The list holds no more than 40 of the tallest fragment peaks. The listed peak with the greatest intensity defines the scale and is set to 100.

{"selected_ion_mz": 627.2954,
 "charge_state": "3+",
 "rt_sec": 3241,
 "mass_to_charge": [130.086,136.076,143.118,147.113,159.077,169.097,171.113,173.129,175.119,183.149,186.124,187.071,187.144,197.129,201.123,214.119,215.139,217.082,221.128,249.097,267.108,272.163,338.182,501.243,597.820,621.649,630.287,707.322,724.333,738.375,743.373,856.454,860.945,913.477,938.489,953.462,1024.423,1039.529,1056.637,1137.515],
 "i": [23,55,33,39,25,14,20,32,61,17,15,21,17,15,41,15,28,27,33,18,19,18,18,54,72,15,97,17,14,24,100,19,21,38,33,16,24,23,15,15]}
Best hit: GEGKEYDSTGLLEYYR
Reliability: 99%
Formula: C83H122N20O30 | Precursor error: +0.4 ppm | From protein: Enolase (eno, Q1D401) | Residues: 260-275 | Observed mass: 1878.864 Da | Stretches of unproven order: G1-E2, G3-T9
Fragment annotation:
m/z 743.373: y5
m/z 630.287: y4
m/z 175.119: y1
m/z 136.076: imm. Y
m/z 501.243: y3
m/z 913.477: y7
m/z 143.118: int(GL-CO)
m/z 159.077: a2
m/z 1024.423: b10
m/z 187.071: b2
m/z 171.113: int(GL)
m/z 856.454: y6
m/z 338.182: y2
m/z 186.124: int(GK)
m/z 1137.515: b11

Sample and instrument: Species sampled: Myxococcus xanthus DK 1622. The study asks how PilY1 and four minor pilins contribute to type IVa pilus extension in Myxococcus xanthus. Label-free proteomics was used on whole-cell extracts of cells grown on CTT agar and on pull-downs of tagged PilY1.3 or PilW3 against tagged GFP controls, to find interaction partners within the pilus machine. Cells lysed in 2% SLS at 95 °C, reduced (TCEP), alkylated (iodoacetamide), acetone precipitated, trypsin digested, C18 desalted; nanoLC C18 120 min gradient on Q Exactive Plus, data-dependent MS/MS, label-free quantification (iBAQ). Digestion: trypsin.